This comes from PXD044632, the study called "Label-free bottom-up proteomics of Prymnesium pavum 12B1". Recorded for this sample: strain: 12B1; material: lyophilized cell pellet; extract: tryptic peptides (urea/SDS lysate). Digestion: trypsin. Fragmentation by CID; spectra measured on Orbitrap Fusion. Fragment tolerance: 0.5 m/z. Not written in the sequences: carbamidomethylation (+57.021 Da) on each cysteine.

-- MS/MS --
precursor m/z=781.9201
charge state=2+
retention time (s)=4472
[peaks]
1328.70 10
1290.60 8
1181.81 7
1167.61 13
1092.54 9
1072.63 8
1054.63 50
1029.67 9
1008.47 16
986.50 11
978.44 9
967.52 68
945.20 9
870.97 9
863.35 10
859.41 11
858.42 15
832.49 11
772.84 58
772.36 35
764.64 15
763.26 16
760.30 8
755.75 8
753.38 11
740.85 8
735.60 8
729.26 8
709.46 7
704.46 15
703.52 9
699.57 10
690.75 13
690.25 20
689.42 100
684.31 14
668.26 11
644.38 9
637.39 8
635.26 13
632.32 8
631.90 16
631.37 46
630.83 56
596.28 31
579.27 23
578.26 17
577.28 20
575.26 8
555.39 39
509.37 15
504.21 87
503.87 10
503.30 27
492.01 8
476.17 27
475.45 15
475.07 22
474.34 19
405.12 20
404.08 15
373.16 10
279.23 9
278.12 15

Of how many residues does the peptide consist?
The peptide has 15 residues.

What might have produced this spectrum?
NAPILSPADEPPLTK (prob. 99%)

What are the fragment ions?
555.39 y5; 684.31 y6; 967.52 y9; 1054.63 y10; 1167.61 y11; 689.42 y13(2+); 509.37 b5; 596.28 b6; 1008.47 b10; 575.26 y11-18(2+); 579.27 b6-17; 772.84 parent-18(2+)

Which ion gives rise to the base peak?
For m/z 689.42, the assignment is y13(2+): the last 13 residues (PILSPADEPPLTK), charge 2+.